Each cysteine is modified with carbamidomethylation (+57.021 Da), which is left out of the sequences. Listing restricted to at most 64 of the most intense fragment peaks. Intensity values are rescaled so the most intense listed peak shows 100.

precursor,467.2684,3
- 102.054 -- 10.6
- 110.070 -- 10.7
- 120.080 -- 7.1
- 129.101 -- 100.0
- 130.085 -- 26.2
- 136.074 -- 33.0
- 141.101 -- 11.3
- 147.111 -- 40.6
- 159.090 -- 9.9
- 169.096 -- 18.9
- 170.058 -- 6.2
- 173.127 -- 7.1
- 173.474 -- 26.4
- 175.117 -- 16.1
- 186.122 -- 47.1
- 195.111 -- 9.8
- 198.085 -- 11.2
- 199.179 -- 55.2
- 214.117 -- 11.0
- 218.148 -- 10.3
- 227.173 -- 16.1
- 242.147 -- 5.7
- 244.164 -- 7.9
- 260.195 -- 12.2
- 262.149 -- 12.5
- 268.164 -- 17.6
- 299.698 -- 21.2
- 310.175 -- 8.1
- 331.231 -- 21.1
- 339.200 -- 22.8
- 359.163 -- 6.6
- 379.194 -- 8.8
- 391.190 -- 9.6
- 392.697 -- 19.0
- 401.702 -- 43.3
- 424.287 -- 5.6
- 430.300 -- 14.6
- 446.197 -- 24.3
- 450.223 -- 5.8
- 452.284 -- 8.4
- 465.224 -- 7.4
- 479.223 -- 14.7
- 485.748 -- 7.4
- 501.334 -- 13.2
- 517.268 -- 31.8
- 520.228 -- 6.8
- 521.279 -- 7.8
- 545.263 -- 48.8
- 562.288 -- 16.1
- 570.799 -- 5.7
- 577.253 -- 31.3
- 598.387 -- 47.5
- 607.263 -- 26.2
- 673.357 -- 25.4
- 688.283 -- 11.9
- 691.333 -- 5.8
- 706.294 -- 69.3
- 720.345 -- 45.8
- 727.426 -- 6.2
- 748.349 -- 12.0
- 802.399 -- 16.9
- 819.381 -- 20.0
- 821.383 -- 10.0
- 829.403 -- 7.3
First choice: SRDSVKEPAVALK (confident)
Modified residues: none | Elemental formula: C60H106N18O20 | Calculated monoisotopic mass: 1398.7831 Da | Precursor mass error: +0.2 ppm | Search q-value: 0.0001 | Species: Labeo rohita | Order not fixed by the main ion series: S1-D3
Fragment assignments:
129.101  y1-H2O
545.263  b5
598.387  y6
401.702  b7 2+
147.111  y1
517.268  a5
130.085  y1-NH3
673.357  b6
446.197  b4
339.200  int PAVA
299.698  y6 2+
331.231  y3
392.697  b7-H2O 2+
268.164  int PAV
802.399  b7
562.288  b11-NH3 2+
430.300  y4
501.334  y5
260.195  y2
102.054  immonium E
452.284  int PAVAL
485.748  b9 2+
359.163  b3
727.426  y7
242.147  int AVA
570.799  b11 2+
Probably mixed in: LLEGEESR [z=2] - y1 175.117, b2 227.173, y2 262.149, y3 391.190, y4 520.228, y5 577.253, y6 706.294, y7 819.381

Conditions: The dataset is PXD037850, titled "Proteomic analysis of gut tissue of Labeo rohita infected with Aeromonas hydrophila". The biological source of the sample is Labeo rohita. Sample details: material: intestine tissue; treatment: vehicle (PBS injection); time: 48 hours post infection. enzyme=trypsin. MS2 spectra: HCD, acquired on Orbitrap Fusion.